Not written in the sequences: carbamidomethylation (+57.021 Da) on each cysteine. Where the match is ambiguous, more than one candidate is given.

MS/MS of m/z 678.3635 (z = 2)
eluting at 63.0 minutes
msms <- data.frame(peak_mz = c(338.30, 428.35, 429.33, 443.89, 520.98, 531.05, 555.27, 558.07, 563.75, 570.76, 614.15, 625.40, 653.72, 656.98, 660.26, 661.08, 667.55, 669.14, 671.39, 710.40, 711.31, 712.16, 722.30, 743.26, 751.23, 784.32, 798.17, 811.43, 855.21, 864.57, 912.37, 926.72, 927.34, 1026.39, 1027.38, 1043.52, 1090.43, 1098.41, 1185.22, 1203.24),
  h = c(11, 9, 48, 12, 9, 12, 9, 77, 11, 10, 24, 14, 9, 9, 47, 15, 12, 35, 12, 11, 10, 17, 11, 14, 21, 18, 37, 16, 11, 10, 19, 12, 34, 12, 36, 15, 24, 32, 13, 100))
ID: GAEADQIIEYLK[Label:13C(6)]
Match confidence: very high
Modified residues: a heavy SILAC label on K12
Calculated monoisotopic mass: 1354.7076 Da
Bonds covered: 10 of 11
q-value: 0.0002
Source protein: Aminoacyl tRNA synthase complex-interacting multifunctional protein 1 (Aimp1, P31230)
Protein's organism: Mus musculus
Ions assigned:
| m/z | ion |
|---|---|
| 429.33 | y3 |
| 443.89 | b5 |
| 558.07 | y4 |
| 614.15 | y10(2+) |
| 669.14 | precursor-18(2+) |
| 671.39 | y5 |
| 784.32 | y6 |
| 798.17 | b8 |
| 912.37 | y7 |
| 927.34 | b9 |
| 1027.38 | y8 |
| 1090.43 | b10 |
| 1098.41 | y9 |
| 1203.24 | b11 |

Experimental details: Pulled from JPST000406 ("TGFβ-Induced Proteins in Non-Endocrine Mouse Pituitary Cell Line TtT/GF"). Sample source (organism): Mus musculus. Sample details: strain: TtT/GF; material: cultured cells; silac mix: vehicle (light) and SB431542 TGFβ receptor I inhibitor (heavy); fraction: fraction 2. Cleaved with trypsin. Instrument for these spectra: LTQ Orbitrap. Low-resolution MS/MS; allow 0.5 m/z on fragment masses.